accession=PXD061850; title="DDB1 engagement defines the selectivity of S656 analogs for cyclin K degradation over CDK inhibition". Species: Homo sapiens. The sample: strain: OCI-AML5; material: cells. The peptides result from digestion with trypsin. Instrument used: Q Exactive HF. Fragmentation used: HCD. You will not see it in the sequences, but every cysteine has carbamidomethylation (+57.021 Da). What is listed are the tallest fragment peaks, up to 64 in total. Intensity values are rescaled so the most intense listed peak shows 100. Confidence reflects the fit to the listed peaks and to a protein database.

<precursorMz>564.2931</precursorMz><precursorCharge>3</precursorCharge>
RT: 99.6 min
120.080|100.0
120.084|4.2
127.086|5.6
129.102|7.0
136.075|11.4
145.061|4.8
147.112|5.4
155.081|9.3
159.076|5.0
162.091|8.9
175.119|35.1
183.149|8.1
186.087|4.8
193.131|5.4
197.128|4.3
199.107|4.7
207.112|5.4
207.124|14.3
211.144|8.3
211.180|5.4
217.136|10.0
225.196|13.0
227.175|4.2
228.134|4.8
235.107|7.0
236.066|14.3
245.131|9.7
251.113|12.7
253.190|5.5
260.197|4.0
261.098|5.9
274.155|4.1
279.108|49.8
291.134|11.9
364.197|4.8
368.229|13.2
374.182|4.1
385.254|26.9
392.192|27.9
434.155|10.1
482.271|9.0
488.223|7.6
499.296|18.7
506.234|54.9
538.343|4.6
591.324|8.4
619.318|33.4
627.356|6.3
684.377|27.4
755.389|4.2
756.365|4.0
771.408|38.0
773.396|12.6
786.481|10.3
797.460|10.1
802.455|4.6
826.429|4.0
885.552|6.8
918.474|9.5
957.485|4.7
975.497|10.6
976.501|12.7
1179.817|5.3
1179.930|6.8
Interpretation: (+26.02)-DHINLPGFSGQNPLR (90%)
PTMs: an acetaldehyde adduct on the N-terminus | Theoretical neutral mass: 1689.8587 Da | Matched intensity: 74% | Bond coverage: 12 of 14 | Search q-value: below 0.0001 | From protein: Purine nucleoside phosphorylase (PNP, P00491) | Position in protein: 134-148 | Protein's organism: Homo sapiens
Fragment ions: 175.119 = y1, 385.254 = y3, 193.131 = y3^2+, 499.296 = y4, 627.356 = y5, 684.377 = y6, 771.408 = y7, 918.474 = y8, 975.497 = y9, 279.108 = b2, 392.192 = b3, 506.234 = b4, 619.318 = b5, 773.396 = b7, 368.229 = y3-17, 482.271 = y4-17, 957.485 = y9-18, 261.098 = b2-18, 374.182 = b3-18, 488.223 = b4-18, 756.365 = b7-17, 251.113 = a2, 364.197 = a3, 591.324 = a5, 127.086 = PG-28 internal, 145.061 = SG internal, 155.081 = PG internal, 183.149 = LP-28 internal, 186.087 = GQ internal, 207.112 = FS-28 internal, 211.144 = LP internal, 228.134 = IN internal, 235.107 = FS internal, 120.080 = Imm-F, 976.501 = y9 M+1